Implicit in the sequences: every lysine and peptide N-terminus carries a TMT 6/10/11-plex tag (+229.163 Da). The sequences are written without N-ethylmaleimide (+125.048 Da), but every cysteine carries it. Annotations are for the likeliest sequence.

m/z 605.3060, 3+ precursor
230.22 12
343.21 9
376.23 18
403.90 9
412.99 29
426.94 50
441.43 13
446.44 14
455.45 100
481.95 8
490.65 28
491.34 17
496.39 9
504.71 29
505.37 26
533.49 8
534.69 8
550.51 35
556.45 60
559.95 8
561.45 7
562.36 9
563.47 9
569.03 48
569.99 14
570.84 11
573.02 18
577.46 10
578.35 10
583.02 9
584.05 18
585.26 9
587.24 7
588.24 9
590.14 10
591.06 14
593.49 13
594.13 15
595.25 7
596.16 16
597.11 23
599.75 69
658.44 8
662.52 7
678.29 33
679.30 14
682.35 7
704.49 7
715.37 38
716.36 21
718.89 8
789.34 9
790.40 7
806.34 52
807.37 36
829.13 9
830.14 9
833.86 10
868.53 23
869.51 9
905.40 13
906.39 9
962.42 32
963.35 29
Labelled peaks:
* 343.21 = b1
* 403.90 = y6++
* 426.94 = b5++
* 446.44 = b6-H2O++
* 455.45 = b6++
* 481.95 = y8++
* 504.71 = b7++
* 550.51 = y9++
* 559.95 = b8-H2O++
* 569.03 = b8++
* 678.29 = y5
* 679.30 = y5 isotope
* 715.37 = b4
* 716.36 = b4 isotope
* 806.34 = y6
* 905.40 = y7
* 906.39 = y7 isotope
* 962.42 = y8
Top hit: LWADHGVQACFGR (prob. 95%)
Modifications: only the fixed ones | Formula: C79[13C]4H121N22[15N]O21S | Share of listed intensity explained: 42% | Cleavages seen: 6 of 12 | Protein match: Guanine nucleotide-binding protein G(i) subunit alpha-2 (Gnai2, P08752) | Organism: Mus musculus | Stretches of unproven order: W2-D4, A9-R13

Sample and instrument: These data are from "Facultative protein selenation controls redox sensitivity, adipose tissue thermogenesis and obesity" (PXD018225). The sample material stems from Mus musculus. Peptides were produced with trypsin as the protease. Measured on LTQ Orbitrap Velos (CID). MS2 resolution: low (0.5 m/z tolerance).